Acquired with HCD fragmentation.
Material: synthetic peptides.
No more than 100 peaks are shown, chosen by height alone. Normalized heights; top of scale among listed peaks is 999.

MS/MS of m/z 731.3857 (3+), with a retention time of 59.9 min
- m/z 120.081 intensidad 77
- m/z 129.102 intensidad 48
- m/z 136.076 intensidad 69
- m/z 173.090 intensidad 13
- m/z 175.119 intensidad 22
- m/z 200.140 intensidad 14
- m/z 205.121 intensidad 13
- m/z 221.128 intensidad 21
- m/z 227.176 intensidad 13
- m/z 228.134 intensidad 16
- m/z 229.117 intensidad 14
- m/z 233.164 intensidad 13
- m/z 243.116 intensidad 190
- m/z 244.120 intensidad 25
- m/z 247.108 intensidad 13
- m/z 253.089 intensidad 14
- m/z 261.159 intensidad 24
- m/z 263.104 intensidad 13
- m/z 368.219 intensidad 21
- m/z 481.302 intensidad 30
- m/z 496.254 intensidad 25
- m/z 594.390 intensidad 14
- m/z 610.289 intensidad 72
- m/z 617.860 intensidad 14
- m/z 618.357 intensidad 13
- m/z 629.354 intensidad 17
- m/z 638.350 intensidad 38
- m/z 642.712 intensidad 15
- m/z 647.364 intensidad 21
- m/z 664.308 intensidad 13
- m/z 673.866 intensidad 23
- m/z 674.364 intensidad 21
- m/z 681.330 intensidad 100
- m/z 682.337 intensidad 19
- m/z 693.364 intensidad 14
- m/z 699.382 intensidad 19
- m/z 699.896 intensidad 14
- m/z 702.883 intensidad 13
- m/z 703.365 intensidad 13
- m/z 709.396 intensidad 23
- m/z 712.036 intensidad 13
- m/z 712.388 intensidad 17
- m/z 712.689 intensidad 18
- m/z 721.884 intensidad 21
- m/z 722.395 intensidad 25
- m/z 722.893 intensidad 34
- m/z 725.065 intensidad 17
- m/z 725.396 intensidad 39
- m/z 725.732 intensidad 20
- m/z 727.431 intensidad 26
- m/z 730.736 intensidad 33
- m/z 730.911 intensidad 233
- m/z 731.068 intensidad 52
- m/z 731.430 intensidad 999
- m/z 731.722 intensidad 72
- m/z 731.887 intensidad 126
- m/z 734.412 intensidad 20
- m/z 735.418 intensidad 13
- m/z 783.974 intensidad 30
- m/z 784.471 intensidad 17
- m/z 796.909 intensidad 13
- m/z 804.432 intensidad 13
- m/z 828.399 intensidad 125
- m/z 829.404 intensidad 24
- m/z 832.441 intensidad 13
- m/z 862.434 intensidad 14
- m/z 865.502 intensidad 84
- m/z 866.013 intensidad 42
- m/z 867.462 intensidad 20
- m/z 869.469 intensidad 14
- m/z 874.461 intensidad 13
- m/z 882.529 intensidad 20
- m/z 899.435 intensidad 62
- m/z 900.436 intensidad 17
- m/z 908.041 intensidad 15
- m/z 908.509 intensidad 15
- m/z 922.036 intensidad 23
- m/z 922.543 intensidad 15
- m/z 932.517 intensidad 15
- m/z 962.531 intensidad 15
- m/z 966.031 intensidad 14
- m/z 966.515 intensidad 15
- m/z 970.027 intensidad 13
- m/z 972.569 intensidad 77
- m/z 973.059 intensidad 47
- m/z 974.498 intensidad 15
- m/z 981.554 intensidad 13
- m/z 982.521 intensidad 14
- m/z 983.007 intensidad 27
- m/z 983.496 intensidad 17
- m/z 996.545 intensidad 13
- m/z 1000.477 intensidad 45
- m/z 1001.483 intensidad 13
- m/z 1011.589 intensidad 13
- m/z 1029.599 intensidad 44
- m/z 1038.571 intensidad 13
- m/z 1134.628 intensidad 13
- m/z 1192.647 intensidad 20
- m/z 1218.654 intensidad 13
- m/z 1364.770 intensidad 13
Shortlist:
#1 EALLKVLDFYTAFANSFSR	very strong, 99%
Chemical formula: C103H154N24O29
Calculated mass: 2191.1314 Da
Mass error: +1.8 ppm
Explained intensity: 25%
Cleavages seen: 10 of 18
Assigned peaks: y7+ at 828.399, y6+ at 681.330, b8-NH3+ at 865.502, F immonium at 120.081, y5+ at 610.289, Y immonium at 136.076, y8+ at 899.435, y9+ at 1000.477, b9+ at 1029.599, b11-H2O++ at 638.350, y4+ at 496.254, y7+ isotope at 829.404, b12-H2O++ at 673.866, y1+ at 175.119, b12-H2O++ isotope at 674.364, b11++ at 647.364, b10+ at 1192.647, b8+ at 882.529, y6+ isotope at 682.337, y8+ isotope at 900.436, y9+ isotope at 1001.483, y17++ at 996.545, b9-H2O+ at 1011.589, y15-H2O++ at 874.461, b12+ at 1364.770, y6-NH3+ at 664.308, a2+ at 173.090